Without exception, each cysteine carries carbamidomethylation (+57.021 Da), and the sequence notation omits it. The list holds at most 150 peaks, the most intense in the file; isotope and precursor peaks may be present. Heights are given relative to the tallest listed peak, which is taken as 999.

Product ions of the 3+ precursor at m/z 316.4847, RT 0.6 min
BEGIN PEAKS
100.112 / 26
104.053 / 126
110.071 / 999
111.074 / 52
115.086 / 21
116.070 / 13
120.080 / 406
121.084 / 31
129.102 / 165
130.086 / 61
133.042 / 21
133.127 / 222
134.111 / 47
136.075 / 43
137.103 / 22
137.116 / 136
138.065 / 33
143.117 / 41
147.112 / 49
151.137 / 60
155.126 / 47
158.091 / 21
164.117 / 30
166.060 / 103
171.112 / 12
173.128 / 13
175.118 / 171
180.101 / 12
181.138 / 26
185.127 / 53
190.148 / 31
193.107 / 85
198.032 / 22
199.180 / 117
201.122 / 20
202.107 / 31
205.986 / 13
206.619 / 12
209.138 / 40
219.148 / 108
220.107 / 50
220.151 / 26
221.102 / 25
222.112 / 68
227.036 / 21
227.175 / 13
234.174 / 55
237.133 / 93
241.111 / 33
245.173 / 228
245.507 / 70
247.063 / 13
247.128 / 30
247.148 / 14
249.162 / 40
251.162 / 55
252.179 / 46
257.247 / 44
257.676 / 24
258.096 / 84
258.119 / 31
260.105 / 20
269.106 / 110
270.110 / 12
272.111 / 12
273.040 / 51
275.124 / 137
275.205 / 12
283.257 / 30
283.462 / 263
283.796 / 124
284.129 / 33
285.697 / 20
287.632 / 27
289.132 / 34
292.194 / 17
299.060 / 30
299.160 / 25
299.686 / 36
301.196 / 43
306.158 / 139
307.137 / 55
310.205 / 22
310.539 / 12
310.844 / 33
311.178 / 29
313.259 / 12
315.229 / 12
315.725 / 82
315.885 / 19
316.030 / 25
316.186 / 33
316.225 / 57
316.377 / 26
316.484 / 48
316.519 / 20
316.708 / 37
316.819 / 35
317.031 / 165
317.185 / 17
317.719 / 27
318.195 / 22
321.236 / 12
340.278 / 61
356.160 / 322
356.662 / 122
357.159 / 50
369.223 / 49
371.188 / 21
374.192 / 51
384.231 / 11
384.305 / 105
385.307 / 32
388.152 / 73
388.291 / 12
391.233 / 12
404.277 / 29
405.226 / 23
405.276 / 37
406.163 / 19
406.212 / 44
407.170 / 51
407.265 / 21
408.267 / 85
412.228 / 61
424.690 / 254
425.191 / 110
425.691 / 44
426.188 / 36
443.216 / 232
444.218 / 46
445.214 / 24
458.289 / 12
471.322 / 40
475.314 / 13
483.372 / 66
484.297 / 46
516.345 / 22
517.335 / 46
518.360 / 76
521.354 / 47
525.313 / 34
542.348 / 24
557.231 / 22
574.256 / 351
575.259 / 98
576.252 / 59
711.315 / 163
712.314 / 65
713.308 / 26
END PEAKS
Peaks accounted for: 175.118 y1+ +R, 306.158 y2+ +M, 443.216 y3+ +H, 222.112 y3++, 574.256 y4+ +M, 287.632 y4++, 711.315 y5+ +H, 356.160 y5++, 424.690 y6++ +H, 283.462 y6+++, 237.133 b2+ +VH, 374.192 b3+ +H, 158.091 y1-NH3+, 289.132 y2-NH3+, 557.231 y4-NH3+, 209.138 a2+, 316.484 parent+++, 406.163 int(HHM), 104.053 imm. M, 110.071 imm. H, 111.074 imm. H isotope, 283.796 y6+++ isotope, 284.129 y6+++ 2nd isotope, 316.819 parent+++ isotope, 356.662 y5++ isotope, 425.191 y6++ isotope, 425.691 y6++ 2nd isotope, 426.188 y6++ 3rd isotope, 444.218 y3+ isotope, 575.259 y4+ isotope, 712.314 y5+ isotope
Candidate: VHHMHMR (99%)
Elemental formula: C39H62N16O8S2
Calculated mass: 946.4378 Da
Precursor mass error: -5.8 ppm
Explained intensity: 43%

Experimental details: Species sampled: Homo sapiens. Experimental condition: extract: whole proteome; method: triplex SILAC (light/medium/heavy), basic reversed-phase fractionation, Q Exactive; silac mix: light lenalidomide 1 uM, medium lenalidomide 10 uM, heavy DMSO; fraction: 19. Digestion of the proteins employed trypsin. Peptide fragmentation: HCD.